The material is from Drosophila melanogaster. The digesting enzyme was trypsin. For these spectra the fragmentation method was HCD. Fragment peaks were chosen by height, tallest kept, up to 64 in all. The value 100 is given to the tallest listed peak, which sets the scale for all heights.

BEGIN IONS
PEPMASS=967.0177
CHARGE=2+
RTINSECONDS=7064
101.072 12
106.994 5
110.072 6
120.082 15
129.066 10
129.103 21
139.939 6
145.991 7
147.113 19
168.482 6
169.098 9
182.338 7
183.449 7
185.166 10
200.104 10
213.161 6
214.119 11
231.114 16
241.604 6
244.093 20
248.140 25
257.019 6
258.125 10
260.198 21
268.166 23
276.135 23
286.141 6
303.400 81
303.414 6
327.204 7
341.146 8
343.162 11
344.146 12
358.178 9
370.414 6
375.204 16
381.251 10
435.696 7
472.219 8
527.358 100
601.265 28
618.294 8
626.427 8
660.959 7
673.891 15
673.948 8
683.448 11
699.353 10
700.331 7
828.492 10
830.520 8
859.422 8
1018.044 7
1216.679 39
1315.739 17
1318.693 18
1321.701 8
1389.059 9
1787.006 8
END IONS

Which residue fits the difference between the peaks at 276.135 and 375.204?
Observed 99.069, residue mass 99.068, matched to valine (V).

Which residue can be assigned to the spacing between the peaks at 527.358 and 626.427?
Gap 99.069: valine (V), residue mass 99.068.

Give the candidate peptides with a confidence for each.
{"QFVNEVGTNNFGVPAVIK": 0.99}

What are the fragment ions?
101.072 is a1, 120.082 is immonium F, 129.103 is y1-H2O, 147.113 is y1, 169.098 is int(PA), 185.166 is int(VI-CO), 213.161 is int(VI), 214.119 is int(VN), 244.093 is int(NE), 248.140 is a2, 258.125 is b2-H2O, 260.198 is y2, 268.166 is int(VPA), 276.135 is b2, 286.141 is int(EVG), 343.162 is int(VNE), 358.178 is b3-NH3, 375.204 is b3, 381.251 is int(PAVI), 472.219 is b4-NH3, 527.358 is y5, 601.265 is b5-NH3, 618.294 is b5, 626.427 is y6, 683.448 is y7, 699.353 is b6-H2O, 700.331 is b6-NH3, 830.520 is y8, 1216.679 is y12, 1315.739 is y13